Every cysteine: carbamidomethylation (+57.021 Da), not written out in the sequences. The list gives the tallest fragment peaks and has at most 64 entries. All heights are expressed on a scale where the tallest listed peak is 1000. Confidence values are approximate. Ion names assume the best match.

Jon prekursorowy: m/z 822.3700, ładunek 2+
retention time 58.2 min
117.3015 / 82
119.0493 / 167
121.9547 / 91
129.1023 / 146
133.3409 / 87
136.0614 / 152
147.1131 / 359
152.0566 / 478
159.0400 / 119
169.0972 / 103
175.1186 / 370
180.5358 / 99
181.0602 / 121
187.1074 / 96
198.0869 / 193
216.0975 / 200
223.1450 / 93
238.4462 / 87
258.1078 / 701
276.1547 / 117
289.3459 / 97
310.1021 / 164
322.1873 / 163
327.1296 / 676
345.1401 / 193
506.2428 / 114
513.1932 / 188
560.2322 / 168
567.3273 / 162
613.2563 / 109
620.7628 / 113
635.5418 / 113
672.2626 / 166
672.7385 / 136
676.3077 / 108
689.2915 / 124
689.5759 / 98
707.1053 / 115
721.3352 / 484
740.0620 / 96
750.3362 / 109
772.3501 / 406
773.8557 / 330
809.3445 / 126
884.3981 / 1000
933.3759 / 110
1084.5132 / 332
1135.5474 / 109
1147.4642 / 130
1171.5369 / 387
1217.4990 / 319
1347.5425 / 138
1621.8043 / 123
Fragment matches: 884.3981: y7, 258.1078: b2, 327.1296: b3-H2O, 721.3352: y6, 1171.5369: y10, 147.1131: y1, 1084.5132: y9, 216.0975: int SQ, 345.1401: b3, 198.0869: int SQ-H2O, 560.2322: b5, 129.1023: y1-H2O, 159.0400: b1, 276.1547: y2, 506.2428: y4, 169.0972: int VS-H2O, 187.1074: int VS
Best match: [Carbamyl]-DVSQSSIYSQTEEK
Estimated confidence: 99%
Lower-ranked matches: none
Modified residues: carbamylation on the N-terminus; Protein's organism: Homo sapiens; Neutral mass: 1642.725 Da; Order taken from the database: S6-I7, S9-Q10, T11-E12

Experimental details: organism=Homo sapiens. Metastatic castration resistant prostate cancer tissues obtained at rapid autopsy were profiled by phosphoproteomics and integrated with mutational and transcriptomic data to infer activated kinases and signaling networks per patient. Patient pathway profiles were compared with prostate cancer cell lines such as 22Rv1. Sample conditions: method: Q Exactive. Digest: trypsin. Acquired with HCD fragmentation.